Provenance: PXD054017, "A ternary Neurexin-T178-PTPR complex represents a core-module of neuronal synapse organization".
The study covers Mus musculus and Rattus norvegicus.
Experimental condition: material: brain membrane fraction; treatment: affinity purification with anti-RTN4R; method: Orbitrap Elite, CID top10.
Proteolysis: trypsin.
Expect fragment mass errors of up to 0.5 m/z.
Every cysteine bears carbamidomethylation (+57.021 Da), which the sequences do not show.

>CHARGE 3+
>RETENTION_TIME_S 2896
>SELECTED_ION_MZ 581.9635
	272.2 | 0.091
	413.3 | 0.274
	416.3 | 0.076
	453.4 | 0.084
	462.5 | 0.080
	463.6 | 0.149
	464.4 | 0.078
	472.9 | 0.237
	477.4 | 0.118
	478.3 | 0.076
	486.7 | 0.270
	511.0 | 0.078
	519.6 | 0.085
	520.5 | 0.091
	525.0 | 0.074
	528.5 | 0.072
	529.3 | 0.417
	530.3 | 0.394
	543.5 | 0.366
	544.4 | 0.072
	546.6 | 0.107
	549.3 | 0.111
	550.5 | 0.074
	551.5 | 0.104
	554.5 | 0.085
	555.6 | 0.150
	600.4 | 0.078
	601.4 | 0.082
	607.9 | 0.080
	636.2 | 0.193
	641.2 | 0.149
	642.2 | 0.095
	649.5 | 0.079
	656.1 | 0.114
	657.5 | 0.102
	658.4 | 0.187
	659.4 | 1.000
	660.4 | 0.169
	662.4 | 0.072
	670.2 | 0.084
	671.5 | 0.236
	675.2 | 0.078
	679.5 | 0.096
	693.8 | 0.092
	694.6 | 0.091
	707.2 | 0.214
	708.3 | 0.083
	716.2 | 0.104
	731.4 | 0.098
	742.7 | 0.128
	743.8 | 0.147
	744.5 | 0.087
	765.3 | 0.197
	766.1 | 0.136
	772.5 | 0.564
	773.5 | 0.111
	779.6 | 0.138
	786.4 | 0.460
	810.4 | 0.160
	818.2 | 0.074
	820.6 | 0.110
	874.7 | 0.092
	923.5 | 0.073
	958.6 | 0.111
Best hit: (fo)-SAAERDKWIENLQR, 85% or none of these, 15%
Modified residues: formylation on the N-terminus
Matched intensity: 42%
Backbone bonds with an ion: 9 of 13
Precursor neutral mass: 1742.869 Da
Stretches of unproven order: S1-A2, A3-E4, L12-R14
Fragment ions:
272.2 → b5^2
416.3 → y3
486.7 → b8^2
530.3 → y4
543.5 → b9^2
601.4 → y9^2
607.9 → b10^2
658.4 → b6
659.4 → y5
660.4 → y5 iso1
679.5 → y10^2
772.5 → y6
773.5 → y6 iso1
779.6 → y12^2
786.4 → b7
958.6 → y7